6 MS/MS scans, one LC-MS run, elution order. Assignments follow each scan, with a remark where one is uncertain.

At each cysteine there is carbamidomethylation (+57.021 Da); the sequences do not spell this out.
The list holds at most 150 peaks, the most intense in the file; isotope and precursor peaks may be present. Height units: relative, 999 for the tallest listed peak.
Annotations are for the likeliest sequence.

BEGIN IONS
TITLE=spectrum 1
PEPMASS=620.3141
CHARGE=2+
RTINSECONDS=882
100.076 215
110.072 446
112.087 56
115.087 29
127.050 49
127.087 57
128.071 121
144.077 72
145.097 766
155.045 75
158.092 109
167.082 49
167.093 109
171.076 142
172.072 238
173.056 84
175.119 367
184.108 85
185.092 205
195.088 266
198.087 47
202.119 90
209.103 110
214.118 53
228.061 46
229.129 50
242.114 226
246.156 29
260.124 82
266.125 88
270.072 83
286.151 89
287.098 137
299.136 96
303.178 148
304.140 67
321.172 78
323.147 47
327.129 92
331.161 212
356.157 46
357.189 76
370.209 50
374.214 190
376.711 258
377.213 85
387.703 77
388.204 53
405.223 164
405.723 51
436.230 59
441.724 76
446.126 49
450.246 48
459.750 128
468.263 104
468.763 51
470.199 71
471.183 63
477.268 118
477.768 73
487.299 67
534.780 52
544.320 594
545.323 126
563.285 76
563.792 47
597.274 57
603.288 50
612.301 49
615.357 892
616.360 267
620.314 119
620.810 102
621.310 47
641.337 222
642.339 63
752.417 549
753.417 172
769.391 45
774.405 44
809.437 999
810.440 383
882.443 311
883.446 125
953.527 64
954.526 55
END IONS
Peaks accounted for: none made
Best hit: no peptide assigned
Measured neutral mass: 1238.614 Da

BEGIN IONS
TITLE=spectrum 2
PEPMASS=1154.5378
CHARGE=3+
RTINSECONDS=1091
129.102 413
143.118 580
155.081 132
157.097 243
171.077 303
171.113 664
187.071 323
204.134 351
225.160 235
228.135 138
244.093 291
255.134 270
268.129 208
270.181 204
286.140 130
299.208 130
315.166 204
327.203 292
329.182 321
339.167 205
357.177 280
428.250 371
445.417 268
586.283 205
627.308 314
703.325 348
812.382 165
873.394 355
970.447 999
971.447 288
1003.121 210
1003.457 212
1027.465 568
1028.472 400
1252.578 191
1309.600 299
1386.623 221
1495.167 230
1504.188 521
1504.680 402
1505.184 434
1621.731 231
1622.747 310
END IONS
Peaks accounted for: 970.447 (y10); 171.113 (b2); 143.118 (a2); 1027.465 (y11); 129.102 (y1-H2O); 1028.472 (y11 isotope); 873.394 (y9); 204.134 (y2); 703.325 (y7); 187.071 (internal GE); 171.077 (internal P(+15.99)G); 1309.600 (y14); 327.203 (b4); 971.447 (y10 isotope); 157.097 (internal VG); 1495.167 (y33-NH3++); 268.129 (internal P(+15.99)GP); 339.167 (internal P(+15.99)GPA); 315.166 (y3-H2O); 270.181 (b3); 1252.578 (y13); 155.081 (internal GP); 299.208 (a4); 286.140 (internal VGE)
Best hit: GLVGEP(+15.99)GPAGSKGESGNKGEP(+15.99)GSAGPQGPP(+15.99)GPSGEEGK - long shot, 30%; else GLVGEP(+15.99)GP(+15.99)AGSKGESGNKGEPGSAGPQGPP(+15.99)GPSGEEGK - long shot, 5%
The doubt is over which residue is modified.
Measured neutral mass: 3460.592 Da

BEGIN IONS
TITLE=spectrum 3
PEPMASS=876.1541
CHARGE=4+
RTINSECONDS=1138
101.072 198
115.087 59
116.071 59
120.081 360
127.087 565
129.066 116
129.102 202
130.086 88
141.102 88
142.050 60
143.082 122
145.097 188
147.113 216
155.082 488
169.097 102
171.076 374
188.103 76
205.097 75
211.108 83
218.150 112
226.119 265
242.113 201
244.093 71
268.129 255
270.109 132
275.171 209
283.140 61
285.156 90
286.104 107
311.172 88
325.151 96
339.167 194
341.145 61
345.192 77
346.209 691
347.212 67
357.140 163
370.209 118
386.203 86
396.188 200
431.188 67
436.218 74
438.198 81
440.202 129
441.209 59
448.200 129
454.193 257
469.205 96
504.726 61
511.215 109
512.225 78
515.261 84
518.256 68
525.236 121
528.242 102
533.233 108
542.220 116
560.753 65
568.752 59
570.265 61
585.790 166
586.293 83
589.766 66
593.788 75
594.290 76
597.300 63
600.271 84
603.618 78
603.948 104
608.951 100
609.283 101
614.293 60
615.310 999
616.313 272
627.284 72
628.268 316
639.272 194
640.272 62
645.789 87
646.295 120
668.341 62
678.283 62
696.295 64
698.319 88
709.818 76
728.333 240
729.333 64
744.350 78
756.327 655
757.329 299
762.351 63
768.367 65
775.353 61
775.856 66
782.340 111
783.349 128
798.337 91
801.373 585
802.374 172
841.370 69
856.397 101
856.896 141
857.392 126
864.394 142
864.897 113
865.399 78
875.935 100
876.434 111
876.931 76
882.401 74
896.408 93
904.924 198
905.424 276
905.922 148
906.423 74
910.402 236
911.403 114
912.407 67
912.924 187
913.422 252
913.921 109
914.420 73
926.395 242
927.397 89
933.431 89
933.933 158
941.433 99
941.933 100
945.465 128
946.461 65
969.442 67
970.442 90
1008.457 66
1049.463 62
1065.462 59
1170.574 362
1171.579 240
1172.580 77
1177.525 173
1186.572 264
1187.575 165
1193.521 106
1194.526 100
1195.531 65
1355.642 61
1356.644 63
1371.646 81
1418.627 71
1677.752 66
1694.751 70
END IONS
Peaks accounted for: none made
Best hit: unidentified
Measured neutral mass: 3500.587 Da

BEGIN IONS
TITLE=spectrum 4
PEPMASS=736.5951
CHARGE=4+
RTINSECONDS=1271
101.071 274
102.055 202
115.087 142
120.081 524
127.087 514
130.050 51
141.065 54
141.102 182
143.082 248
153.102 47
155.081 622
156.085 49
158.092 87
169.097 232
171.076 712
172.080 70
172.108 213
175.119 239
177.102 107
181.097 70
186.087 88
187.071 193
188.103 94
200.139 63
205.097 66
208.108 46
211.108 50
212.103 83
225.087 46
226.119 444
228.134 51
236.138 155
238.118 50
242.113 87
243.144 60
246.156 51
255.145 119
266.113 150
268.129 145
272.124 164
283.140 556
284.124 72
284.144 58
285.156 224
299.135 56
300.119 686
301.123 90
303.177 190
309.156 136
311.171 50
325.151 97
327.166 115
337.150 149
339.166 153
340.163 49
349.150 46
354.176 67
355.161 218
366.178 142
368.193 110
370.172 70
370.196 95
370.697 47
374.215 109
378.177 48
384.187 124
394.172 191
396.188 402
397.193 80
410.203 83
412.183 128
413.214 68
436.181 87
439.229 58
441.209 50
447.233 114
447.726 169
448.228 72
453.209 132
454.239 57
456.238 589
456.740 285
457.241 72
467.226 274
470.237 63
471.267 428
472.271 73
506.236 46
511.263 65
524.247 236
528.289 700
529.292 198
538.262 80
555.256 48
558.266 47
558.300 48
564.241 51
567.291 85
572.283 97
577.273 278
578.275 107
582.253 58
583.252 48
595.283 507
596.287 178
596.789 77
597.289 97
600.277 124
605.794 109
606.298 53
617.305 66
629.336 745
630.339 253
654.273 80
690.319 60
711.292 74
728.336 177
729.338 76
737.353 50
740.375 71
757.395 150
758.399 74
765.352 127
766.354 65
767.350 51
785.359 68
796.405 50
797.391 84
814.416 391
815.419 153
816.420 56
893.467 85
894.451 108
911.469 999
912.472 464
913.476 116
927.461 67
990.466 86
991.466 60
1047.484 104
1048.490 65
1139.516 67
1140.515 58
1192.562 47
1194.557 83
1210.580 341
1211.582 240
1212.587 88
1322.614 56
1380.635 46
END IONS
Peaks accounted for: 911.469 (y10); 629.336 (y7); 171.076 (internal P(+15.99)G); 528.289 (y6); 300.119 (internal GEP(+15.99)); 155.081 (b2); 456.238 (y10++); 283.140 (internal GPQ); 120.081 (imm F); 127.087 (a2); 595.283 (b8); 912.472 (y10 isotope); 226.119 (internal PQ); 471.267 (y5); 396.188 (b5); 814.416 (y9); 1210.580 (y13); 456.740 (y10++ isotope); 577.273 (b8-H2O); 101.071 (imm Q); 467.226 (b6); 630.339 (y7 isotope); 143.082 (internal AA); 1211.582 (y13 isotope); 175.119 (y1); 524.247 (b7); 169.097 (internal PA); 355.161 (internal PAGE); 102.055 (imm E); 529.292 (y6 isotope); 187.071 (internal GE); 303.177 (y3); 141.102 (internal PA-CO); 596.287 (b8 isotope); 447.726 (y10-NH3++); 236.138 (y5++); 339.166 (internal PP(+15.99)GA); 815.419 (y9 isotope); 757.395 (y8); 266.113 (internal GEP-H2O); 268.129 (b3); 115.087 (internal AA-CO); 453.209 (internal P(+15.99)GPQG); 412.183 (internal EPGQ); 765.352 (b10); 384.187 (internal PGQT); 600.277 (internal P(+15.99)GPQGF); 913.476 (y10 2nd isotope); 327.166 (internal TGPA); 447.233 (y10-H2O++); 368.193 (a5); 374.215 (y4); 605.794 (y13++); 894.451 (y10-NH3); 177.102 (internal GF-CO); 578.275 (b8-H2O isotope); 1047.484 (b13); 597.289 (b8 2nd isotope); 325.151 (b4); 370.196 (y8-H2O++); 301.123 (internal GEP(+15.99) isotope); 186.087 (internal QG); 1212.587 (y13 2nd isotope); 158.092 (y1-NH3); 242.113 (internal P(+15.99)GA); 990.466 (b12); 567.291 (a8); 893.467 (y10-H2O); 797.391 (y9-NH3); 1194.557 (b14); 410.203 (internal PP(+15.99)GAA); 397.193 (b5 isotope); 538.262 (internal PGQTGP); 758.399 (y8 isotope); 472.271 (y5 isotope); 284.124 (internal GEP); 457.241 (y10++ 2nd isotope); 448.228 (y10-NH3++ isotope); 740.375 (y8-NH3); 370.172 (internal P(+15.99)GAAG); 172.080 (internal P(+15.99)G isotope); 354.176 (internal QGPA); 205.097 (internal GF); 511.263 (y6-NH3); 1048.490 (b13 isotope); 766.354 (b10 isotope); 690.319 (b9-H2O); 991.466 (b12 isotope); 439.229 (a6); 284.144 (internal GPQ isotope); 582.253 (internal P(+15.99)GEPGQ); 454.239 (y5-NH3); 1322.614 (b15); 299.135 (internal GAP(+15.99)G); 816.420 (y9 2nd isotope); 606.298 (y13++ isotope); 246.156 (y2); 796.405 (y9-H2O); 441.209 (internal PGQTG); 211.108 (internal PP(+15.99)); 737.353 (a10); 156.085 (b2 isotope); 340.163 (internal GPQG); 378.177 (b5-H2O); 1192.562 (y13-H2O); 370.697 (y8-H2O++ isotope); 558.266 (internal PQGFQ); 506.236 (b7-H2O)
Best hit: GPP(+15.99)GAAGAP(+15.99)GPQGFQGPAGEP(+15.99)GEPGQTGPAGAR - likely, 70%
Measured neutral mass: 2942.351 Da

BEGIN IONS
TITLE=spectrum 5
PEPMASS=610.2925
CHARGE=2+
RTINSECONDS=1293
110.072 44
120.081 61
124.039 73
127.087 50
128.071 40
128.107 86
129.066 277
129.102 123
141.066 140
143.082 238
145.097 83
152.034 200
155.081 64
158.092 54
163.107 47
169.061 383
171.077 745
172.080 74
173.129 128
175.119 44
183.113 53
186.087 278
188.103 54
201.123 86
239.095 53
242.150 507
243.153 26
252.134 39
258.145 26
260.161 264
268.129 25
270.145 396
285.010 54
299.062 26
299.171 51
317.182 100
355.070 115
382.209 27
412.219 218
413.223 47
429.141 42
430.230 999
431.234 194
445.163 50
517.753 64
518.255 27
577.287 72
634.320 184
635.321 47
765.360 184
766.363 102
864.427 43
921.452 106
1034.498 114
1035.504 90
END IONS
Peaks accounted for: 430.230 (y4); 171.077 (internal P(+15.99)G); 242.150 (y2-H2O); 270.145 (internal P(+15.99)GV); 169.061 (b2-NH3); 186.087 (b2); 260.161 (y2); 143.082 (internal P(+15.99)G-CO); 412.219 (y4-H2O); 431.234 (y4 isotope); 634.320 (y6); 765.360 (y7); 129.102 (y1-H2O); 1034.498 (y10); 921.452 (y9); 766.363 (y7 isotope); 317.182 (y3); 1035.504 (y10 isotope); 172.080 (internal P(+15.99)G isotope); 517.753 (y10++); 120.081 (imm F); 158.092 (a2); 299.171 (y3-H2O); 635.321 (y6 isotope); 413.223 (y4-H2O isotope); 864.427 (y8); 518.255 (y10++ isotope); 243.153 (y2-H2O isotope)
Best hit: GQP(+15.99)GVMGFP(+15.99)GP(+15.99)K - likely, 75%
Measured neutral mass: 1218.570 Da

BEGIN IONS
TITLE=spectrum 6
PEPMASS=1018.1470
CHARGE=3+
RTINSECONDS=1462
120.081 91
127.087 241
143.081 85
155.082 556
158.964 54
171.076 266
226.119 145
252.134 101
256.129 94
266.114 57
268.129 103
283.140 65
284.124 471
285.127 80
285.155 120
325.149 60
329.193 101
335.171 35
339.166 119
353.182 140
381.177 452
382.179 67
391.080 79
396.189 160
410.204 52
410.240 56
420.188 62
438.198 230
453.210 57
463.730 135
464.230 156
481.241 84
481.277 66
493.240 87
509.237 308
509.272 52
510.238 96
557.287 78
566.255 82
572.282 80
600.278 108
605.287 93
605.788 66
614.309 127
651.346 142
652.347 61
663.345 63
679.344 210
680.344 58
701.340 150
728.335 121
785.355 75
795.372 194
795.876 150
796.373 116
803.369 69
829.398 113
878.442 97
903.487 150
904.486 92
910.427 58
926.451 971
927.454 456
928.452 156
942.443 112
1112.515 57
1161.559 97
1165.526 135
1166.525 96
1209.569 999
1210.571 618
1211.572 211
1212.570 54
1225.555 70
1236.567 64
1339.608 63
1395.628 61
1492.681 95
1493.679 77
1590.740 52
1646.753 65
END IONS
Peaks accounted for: 1209.569 (y13); 926.451 (y10); 1210.571 (y13 isotope); 284.124 (internal PGE); 927.454 (y10 isotope); 381.177 (internal P(+15.99)GPP(+15.99)); 509.237 (internal P(+15.99)GPP(+15.99)GA); 438.198 (internal P(+15.99)GPP(+15.99)G); 1211.572 (y13 2nd isotope); 679.344 (b8); 795.372 (y17++); 396.189 (internal P(+15.99)GPQ); 928.452 (y10 2nd isotope); 464.230 (y10++ isotope); 701.340 (y7); 795.876 (y17++ isotope); 226.119 (internal PGA); 651.346 (a8); 463.730 (y10++); 614.309 (y6); 339.166 (internal PP(+15.99)GA); 796.373 (y17++ 2nd isotope); 829.398 (y9); 600.278 (internal P(+15.99)GPQGF); 268.129 (internal P(+15.99)GP); 329.193 (y3); 252.134 (internal GPP); 510.238 (internal P(+15.99)GPP(+15.99)GA isotope); 1492.681 (y16); 605.287 (y13++); 120.081 (imm F); 285.127 (internal PGE isotope); 557.287 (y5); 1493.679 (y16 isotope); 382.179 (internal P(+15.99)GPP(+15.99) isotope); 605.788 (y13++ isotope); 1646.753 (y18); 283.140 (internal GPQ); 1395.628 (y15); 652.347 (a8 isotope); 325.149 (internal GPP(+15.99)G); 680.344 (b8 isotope); 266.114 (internal PGE-H2O); 453.210 (internal P(+15.99)GPQG); 1112.515 (y12); 1212.570 (y13 3rd isotope)
Best hit: GLP(+15.99)GPP(+15.99)GAP(+15.99)GPQGFQGPPGEPGEPGASGPMGPR - long shot, 30%
Measured neutral mass: 3051.419 Da

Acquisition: Organism of origin: Homo sapiens. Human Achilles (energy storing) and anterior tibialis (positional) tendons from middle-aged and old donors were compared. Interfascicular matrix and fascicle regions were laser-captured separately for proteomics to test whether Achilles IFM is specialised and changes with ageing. Recorded for this sample: material: anterior tibialis tendon; extract: fascicle (laser capture). The peptides result from digestion with trypsin. The instrument in this experiment was Q Exactive.